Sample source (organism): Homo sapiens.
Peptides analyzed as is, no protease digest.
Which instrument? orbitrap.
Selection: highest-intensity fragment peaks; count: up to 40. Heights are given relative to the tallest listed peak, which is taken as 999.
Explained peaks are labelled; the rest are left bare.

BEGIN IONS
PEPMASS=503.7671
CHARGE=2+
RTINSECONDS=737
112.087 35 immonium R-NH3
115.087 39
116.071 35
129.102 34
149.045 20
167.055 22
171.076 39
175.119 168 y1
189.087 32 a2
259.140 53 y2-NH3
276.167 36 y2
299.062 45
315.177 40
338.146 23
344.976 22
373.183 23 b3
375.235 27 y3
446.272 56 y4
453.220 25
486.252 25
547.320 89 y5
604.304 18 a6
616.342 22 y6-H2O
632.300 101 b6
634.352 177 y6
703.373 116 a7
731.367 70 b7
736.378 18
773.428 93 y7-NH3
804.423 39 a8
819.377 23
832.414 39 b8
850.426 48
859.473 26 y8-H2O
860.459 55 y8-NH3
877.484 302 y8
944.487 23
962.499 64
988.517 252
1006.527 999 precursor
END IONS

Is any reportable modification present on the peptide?
No, none to report.

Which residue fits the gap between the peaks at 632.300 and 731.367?
Difference 99.067, in line with valine (V) (residue mass 99.068).

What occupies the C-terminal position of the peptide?
R, arginine.

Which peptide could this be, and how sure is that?
ESRSTAVTR (prob. 99%)

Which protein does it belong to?
Polyhomeotic-like protein 3 (PHC3, Q8NDX5), residues 276 to 284.

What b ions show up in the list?
b3, b6, b7 and b8.

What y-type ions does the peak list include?
y1, y2, y3, y4, y5, y6 and y8.